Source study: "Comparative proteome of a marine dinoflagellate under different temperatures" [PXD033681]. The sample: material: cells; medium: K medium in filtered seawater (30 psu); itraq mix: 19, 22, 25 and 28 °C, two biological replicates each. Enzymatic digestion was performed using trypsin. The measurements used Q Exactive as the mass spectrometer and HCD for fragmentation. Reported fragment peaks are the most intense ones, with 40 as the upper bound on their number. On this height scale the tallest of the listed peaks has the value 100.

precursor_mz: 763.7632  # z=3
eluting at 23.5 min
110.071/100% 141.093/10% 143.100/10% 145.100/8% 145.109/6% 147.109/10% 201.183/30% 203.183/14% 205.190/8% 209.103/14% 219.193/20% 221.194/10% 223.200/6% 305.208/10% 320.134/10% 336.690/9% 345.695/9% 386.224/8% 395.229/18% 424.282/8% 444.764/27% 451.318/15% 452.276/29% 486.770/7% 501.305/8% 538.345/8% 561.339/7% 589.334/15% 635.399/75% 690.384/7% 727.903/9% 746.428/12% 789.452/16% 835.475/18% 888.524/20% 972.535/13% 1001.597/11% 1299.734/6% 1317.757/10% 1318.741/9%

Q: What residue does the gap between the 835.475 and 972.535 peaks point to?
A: Gap 137.060: histidine (H), residue mass 137.059.

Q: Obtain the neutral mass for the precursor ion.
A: 2288.268 Da, from (m/z − 1.00728) × 3.

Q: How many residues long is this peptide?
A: Residues: 15.

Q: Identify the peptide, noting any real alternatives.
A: [+304.2054]-FHTVVISTQHAEPSK[+304.2054]
Certainty: 0.99

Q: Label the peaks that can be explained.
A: immonium H 110.071, y3 635.399, b1 452.276, b5²⁺ 444.764, b5 888.524, y5 835.475, b4²⁺ 395.229, b4 789.452, y1 451.318, b2 589.334, int. HA 209.103, y6 972.535, y4-H2O 746.428, b6 1001.597, b10²⁺ 727.903, b3²⁺ 345.695, b3-H2O²⁺ 336.690, y2 538.345, a1 424.282, b6²⁺ 501.305, b4-H2O²⁺ 386.224, a2 561.339, y6²⁺ 486.770, b3 690.384, b9-H2O 1299.734